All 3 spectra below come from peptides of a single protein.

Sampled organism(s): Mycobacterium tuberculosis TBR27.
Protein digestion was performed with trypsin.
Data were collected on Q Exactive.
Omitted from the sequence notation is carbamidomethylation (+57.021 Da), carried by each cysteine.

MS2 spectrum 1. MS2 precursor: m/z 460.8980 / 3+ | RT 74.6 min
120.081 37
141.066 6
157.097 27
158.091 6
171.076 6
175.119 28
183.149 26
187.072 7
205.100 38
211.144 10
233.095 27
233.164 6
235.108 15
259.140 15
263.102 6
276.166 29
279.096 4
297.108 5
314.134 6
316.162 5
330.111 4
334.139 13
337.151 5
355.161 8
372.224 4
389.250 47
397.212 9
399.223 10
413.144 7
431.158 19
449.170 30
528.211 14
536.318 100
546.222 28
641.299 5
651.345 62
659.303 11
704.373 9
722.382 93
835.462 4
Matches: {"TMTDPIADFLTR": "99%"}
Peak identities:
120.081 37 F immonium
141.066 6 n/a
157.097 27 n/a
158.091 6 y1-NH3
171.076 6 n/a
175.119 28 y1
183.149 26 int(PI-CO)
187.072 7 int(AD)
205.100 38 a2
211.144 10 int(PI)
233.095 27 b2
233.164 6 n/a
235.108 15 int(DF-CO)
259.140 15 y2-NH3
263.102 6 int(DF)
276.166 29 y2
279.096 4 n/a
297.108 5 n/a
314.134 6 int(TDP)
316.162 5 n/a
330.111 4 n/a
334.139 13 b3
337.151 5 n/a
355.161 8 n/a
372.224 4 y3-NH3
389.250 47 y3
397.212 9 int(DPIA)
399.223 10 n/a
413.144 7 n/a
431.158 19 b4-H2O
449.170 30 b4
528.211 14 b5-H2O
536.318 100 y4
546.222 28 b5
641.299 5 b6-H2O
651.345 62 y5
659.303 11 b6
704.373 9 y6-H2O
722.382 93 y6
835.462 4 y7

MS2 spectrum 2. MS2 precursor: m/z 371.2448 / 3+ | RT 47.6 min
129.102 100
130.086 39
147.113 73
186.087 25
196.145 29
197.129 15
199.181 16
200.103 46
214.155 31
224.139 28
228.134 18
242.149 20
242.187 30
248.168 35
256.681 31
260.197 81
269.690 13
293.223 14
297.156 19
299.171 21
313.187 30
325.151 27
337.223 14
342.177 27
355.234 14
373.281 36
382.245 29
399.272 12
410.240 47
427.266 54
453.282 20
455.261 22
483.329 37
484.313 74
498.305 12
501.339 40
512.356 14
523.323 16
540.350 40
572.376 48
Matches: {"LKANIAQILK": "99%"}
Peak identities:
129.102 100 y1-H2O
130.086 39 y1-NH3
147.113 73 y1
186.087 25 int(AN)
196.145 29 n/a
197.129 15 n/a
199.181 16 n/a
200.103 46 int(AQ)
214.155 31 int(QI-CO)
224.139 28 n/a
228.134 18 int(NI)
242.149 20 int(QI)
242.187 30 b2
248.168 35 n/a
256.681 31 n/a
260.197 81 y2
269.690 13 n/a
293.223 14 n/a
297.156 19 n/a
299.171 21 int(ANI)
313.187 30 int(IAQ)
325.151 27 n/a
337.223 14 n/a
342.177 27 n/a
355.234 14 int(QIL)
373.281 36 y3
382.245 29 n/a
399.272 12 a4
410.240 47 b4-NH3
427.266 54 b4
453.282 20 n/a
455.261 22 n/a
483.329 37 y4-H2O
484.313 74 y4-NH3
498.305 12 n/a
501.339 40 y4
512.356 14 a5
523.323 16 b5-NH3
540.350 40 b5
572.376 48 y5

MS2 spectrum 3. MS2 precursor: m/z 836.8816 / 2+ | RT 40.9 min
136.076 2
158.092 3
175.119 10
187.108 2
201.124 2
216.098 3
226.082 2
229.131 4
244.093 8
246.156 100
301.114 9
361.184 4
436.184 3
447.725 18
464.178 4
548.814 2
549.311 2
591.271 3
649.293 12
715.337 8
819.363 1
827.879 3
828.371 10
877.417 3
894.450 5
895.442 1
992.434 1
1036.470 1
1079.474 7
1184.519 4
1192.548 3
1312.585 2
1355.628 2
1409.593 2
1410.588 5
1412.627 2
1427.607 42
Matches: {"NEGYISDFRTEDAR": "99%"}
Peak identities:
136.076 2 Y immonium
158.092 3 y1-NH3
175.119 10 y1
187.108 2 n/a
201.124 2 int(IS)
216.098 3 a2
226.082 2 b2-H2O
229.131 4 y2-NH3
244.093 8 b2
246.156 100 y2
301.114 9 b3
361.184 4 y3
436.184 3 a4
447.725 18 y7^2
464.178 4 b4
548.814 2 n/a
549.311 2 n/a
591.271 3 y5
649.293 12 n/a
715.337 8 y12^2
819.363 1 n/a
827.879 3 precursor-H2O^2
828.371 10 precursor-NH3^2
877.417 3 y7-NH3
894.450 5 y7
895.442 1 y7 iso1
992.434 1 y8-NH3
1036.470 1 n/a
1079.474 7 y9-NH3
1184.519 4 n/a
1192.548 3 y10-NH3
1312.585 2 b11
1355.628 2 y11-NH3
1409.593 2 b12-H2O
1410.588 5 b12-NH3
1412.627 2 n/a
1427.607 42 b12

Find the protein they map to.
Small ribosomal subunit protein uS8 (rpsH, P9WH27).

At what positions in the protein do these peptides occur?
TMTDPIADFLTR (2-13), LKANIAQILK (32-41), NEGYISDFRTEDAR (42-55).

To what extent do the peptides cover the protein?
36/132 residues (27%).